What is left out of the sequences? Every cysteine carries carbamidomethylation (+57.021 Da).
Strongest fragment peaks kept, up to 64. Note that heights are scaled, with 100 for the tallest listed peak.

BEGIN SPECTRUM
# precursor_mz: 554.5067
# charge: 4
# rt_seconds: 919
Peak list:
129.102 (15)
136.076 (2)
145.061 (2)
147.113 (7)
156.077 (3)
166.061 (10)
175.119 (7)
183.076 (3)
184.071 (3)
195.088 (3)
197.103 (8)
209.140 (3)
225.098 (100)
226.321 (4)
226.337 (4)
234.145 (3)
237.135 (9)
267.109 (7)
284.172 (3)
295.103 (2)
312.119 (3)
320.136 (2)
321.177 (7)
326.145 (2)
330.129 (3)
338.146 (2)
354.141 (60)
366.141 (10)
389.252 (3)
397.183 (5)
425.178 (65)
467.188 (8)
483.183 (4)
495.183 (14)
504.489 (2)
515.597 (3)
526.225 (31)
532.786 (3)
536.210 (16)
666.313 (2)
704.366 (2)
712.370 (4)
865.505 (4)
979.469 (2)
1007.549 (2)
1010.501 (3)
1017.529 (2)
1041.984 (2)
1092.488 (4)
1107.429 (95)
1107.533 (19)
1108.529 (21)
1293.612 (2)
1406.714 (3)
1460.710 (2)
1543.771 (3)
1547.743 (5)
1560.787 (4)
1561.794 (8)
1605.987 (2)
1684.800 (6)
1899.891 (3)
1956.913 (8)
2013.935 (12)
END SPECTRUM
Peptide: GGSGGGGTHSGDRN[+0.9840]GAQEKDTLR (40%)
Observed mass: 2213.998 Da
Fragment matches: 175.12 = y1 | 184.07 = b3-H2O | 389.25 = y3 | 1017.53 = y9 | 1041.98 = y21-H2O²⁺ | 1460.71 = y13 | 1547.74 = y14 | 1684.80 = y15 | 1899.89 = y18 | 1956.91 = y19 | 2013.94 = y20

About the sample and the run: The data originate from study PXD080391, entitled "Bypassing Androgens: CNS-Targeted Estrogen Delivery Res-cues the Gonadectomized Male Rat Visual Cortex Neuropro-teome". The sample was obtained from Rattus norvegicus. Experimental condition: strain: Brown Norway; material: visual cortex. Peptides were produced with trypsin as the protease. The measurements were made on Orbitrap Exploris 480.